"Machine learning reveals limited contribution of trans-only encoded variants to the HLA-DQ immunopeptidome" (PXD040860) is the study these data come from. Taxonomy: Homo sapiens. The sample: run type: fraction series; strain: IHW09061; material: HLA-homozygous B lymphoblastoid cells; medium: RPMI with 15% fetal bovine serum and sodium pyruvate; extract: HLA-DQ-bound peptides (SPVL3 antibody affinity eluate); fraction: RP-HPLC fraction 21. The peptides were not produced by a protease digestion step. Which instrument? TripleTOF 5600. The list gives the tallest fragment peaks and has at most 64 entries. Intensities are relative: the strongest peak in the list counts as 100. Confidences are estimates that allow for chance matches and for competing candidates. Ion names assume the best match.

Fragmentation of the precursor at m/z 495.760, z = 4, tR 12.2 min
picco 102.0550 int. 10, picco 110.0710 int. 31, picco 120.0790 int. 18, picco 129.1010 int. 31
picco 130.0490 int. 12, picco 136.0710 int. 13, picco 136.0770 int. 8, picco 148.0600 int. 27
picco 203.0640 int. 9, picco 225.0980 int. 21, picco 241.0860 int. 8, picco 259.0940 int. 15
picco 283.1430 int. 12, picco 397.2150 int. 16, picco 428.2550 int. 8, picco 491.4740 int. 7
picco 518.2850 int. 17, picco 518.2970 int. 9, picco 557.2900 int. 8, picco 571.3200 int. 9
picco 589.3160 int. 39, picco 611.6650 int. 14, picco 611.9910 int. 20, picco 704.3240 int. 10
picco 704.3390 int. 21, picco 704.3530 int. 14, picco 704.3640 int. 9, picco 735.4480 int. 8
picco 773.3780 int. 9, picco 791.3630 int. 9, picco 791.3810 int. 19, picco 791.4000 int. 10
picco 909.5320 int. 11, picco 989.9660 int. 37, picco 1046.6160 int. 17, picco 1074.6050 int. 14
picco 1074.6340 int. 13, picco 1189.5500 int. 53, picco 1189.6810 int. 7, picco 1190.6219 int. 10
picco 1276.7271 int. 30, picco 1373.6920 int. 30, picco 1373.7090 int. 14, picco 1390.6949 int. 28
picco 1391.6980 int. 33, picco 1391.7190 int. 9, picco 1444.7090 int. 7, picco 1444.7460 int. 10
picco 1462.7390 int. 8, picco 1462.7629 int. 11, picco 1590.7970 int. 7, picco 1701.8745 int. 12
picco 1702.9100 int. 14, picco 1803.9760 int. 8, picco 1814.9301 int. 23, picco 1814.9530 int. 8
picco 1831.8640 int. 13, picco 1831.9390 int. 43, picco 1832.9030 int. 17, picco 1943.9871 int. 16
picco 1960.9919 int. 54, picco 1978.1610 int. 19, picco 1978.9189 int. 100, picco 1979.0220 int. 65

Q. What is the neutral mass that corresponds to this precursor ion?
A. 1979.011 Da, where the mass equals 4 times (m/z − 1.00728).

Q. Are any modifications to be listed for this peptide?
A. Negative.

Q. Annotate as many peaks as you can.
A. 589.32 -> y5 | 1391.70 -> b12 | 110.07 -> imm(H) | 1373.69 -> b12-H2O | 148.06 -> y1 | 225.10 -> b2 | 611.99 -> b16³⁺ isotope | 791.38 -> y7 | 120.08 -> imm(F) | 518.29 -> y4 | 1046.62 -> a9 | 1832.90 -> b16 | 397.22 -> b10³⁺ | 259.09 -> y2-H2O | 704.35 -> y6 | 611.67 -> b16³⁺ | 1074.61 -> b9 | 130.05 -> y1-H2O | 909.53 -> b8-H2O | 102.06 -> imm(E) | 571.32 -> y5-H2O | 773.38 -> y7-H2O | 1462.74 -> b13 | 1814.95 -> b16-H2O | 428.26 -> DAKI internal | 136.08 -> imm(Y) | 1444.71 -> b13-H2O | 1590.80 -> b14

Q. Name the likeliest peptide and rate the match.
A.
1. HSGKIKIYFDSDAKIEE [secure]

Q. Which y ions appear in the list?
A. y1, y4, y5, y6 and y7.

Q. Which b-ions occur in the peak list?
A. b2, b9, b10, b12, b13, b14 and b16.

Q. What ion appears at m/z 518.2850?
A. m/z 518.2850: y4, the last 4 residues (KIEE), charge 1+.

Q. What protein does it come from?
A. Mucolipin-2 (MCOLN2, Q8IZK6), residues 257 to 273.